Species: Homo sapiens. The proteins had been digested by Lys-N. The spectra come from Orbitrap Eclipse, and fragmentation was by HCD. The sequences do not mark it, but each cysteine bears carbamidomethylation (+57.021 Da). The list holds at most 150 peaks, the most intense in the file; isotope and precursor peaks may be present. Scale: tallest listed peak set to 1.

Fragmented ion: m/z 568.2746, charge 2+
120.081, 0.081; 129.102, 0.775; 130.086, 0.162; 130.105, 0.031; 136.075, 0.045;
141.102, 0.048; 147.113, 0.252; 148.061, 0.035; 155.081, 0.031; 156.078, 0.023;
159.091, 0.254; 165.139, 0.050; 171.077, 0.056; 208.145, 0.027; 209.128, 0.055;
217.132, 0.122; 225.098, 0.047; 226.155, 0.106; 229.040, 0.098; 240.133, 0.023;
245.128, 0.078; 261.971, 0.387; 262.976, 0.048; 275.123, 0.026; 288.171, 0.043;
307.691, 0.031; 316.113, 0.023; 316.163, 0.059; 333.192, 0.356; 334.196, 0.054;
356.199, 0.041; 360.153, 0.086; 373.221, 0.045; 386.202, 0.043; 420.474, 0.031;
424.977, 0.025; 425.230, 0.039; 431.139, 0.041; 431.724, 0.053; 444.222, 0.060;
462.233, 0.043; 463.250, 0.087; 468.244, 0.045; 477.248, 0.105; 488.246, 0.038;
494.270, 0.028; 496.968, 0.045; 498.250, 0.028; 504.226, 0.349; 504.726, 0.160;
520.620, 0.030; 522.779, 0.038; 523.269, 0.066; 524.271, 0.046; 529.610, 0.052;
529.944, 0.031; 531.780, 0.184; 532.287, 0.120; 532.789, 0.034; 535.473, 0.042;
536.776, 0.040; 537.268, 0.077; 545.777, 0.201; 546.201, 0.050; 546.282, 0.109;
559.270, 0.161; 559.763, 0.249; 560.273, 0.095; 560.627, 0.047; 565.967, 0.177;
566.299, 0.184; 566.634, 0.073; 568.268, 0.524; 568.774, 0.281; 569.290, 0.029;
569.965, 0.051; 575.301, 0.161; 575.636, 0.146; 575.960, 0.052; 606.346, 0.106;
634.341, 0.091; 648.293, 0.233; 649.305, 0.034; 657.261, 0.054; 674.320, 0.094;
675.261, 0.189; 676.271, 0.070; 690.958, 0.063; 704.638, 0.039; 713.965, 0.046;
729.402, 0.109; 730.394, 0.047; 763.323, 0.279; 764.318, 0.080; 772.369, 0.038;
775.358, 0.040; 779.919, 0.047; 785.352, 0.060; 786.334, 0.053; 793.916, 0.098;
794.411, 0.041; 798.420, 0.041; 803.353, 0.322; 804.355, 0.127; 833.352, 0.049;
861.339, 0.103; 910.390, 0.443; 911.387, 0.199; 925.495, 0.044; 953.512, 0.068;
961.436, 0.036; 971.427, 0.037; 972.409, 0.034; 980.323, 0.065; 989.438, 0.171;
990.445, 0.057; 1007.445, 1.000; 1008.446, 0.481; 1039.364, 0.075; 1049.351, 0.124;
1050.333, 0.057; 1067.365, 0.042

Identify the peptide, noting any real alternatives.
KPFDGEEWK - very high

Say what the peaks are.
y8 = 1007.445, y1-H2O = 129.102, y8 13C = 1008.446, y7 = 910.390, y2 = 333.192, y8++ = 504.226, b7 = 803.353, y6 = 763.323, immonium W = 159.091, y1 = 147.113, p-NH3++ = 559.763, y5 = 648.293, y7 13C = 911.387, PFDGEE internal = 675.261, b8 = 989.438, y1-NH3 = 130.086, p-H2O++ = 559.270, y8++ 13C = 504.726, b7 13C = 804.355, PF-CO internal = 217.132, b2 = 226.155, b6 = 674.320, PFD internal = 360.153, immonium F = 120.081, PF internal = 245.128, PFDGEE internal 13C = 676.271, b7-H2O = 785.352, y3-H2O = 444.222, y2-NH3 = 316.163, b8 13C = 990.445, b2-NH3 = 209.128, y2 13C = 334.196, b7-NH3 = 786.334, b3 = 373.221, y3 = 462.233, DGEE internal = 431.139, b3-NH3 = 356.199, a7 = 775.358, b4 = 488.246, b8-H2O = 971.427, a8 = 961.436, b8-NH3 = 972.409, y1-H2O 13C = 130.105, b2-H2O = 208.145, GEE internal = 316.113

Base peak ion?
The peak at m/z 1007.445 comes from y8, that is, the last 8 residues (PFDGEEWK), charge 1+.

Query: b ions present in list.
b2, b3, b4, b6, b7 and b8.

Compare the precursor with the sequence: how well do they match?
Calculated m/z: 568.2746; error: +0.1 ppm.

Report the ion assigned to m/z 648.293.
At m/z 648.293 the ion is y5, which denotes the last 5 residues (GEEWK), charge 1+.